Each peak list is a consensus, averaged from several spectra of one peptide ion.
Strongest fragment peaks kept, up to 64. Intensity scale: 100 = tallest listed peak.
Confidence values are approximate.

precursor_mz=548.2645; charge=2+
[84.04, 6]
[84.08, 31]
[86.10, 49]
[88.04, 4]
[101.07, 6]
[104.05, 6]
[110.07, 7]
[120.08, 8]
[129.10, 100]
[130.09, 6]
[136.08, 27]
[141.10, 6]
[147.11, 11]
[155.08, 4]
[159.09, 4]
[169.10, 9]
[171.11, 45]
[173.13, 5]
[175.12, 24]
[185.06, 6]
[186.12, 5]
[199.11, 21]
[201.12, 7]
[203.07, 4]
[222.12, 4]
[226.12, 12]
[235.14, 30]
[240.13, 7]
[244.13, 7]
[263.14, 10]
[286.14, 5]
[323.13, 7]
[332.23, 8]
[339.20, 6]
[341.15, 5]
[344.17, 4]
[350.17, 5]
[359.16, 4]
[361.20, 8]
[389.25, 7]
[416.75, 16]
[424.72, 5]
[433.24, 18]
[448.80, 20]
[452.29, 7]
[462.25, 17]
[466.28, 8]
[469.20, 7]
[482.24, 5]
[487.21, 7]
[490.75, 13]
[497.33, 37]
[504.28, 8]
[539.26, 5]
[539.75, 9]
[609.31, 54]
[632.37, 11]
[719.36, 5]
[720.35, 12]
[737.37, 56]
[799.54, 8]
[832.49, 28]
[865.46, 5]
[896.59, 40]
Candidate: DDKQFTWR - very strong
Intensity explained: 35%; Bonds covered: 7 of 7; From protein: Ferrichrome outer membrane transporter/phage receptor (fhuA, P06971); Location: 505-512; Organism: Escherichia coli; Stretches of unproven order: none
Annotated peaks: {"y5": 737.37, "y4": 609.31, "immonium K-NH3": 84.08, "y1": 175.12, "y6++": 433.24, "y3": 462.25, "y7++": 490.75, "y5-NH3": 720.35, "precursor-NH3++": 539.75, "immonium F": 120.08, "y2": 361.20, "b4": 487.21, "b4-H2O": 469.20, "immonium Q": 101.07, "immonium Q-NH3": 84.04, "y6-NH3++": 424.72, "b3-H2O": 341.15, "precursor-H2O++": 539.26, "y7-NH3++": 482.24, "y6": 865.46, "y5-H2O": 719.36, "a2": 203.07, "b3": 359.16, "a1": 88.04, "y2-NH3": 344.17, "immonium W": 159.09}

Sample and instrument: Source organism: Escherichia coli. The peptide ions were fragmented by HCD.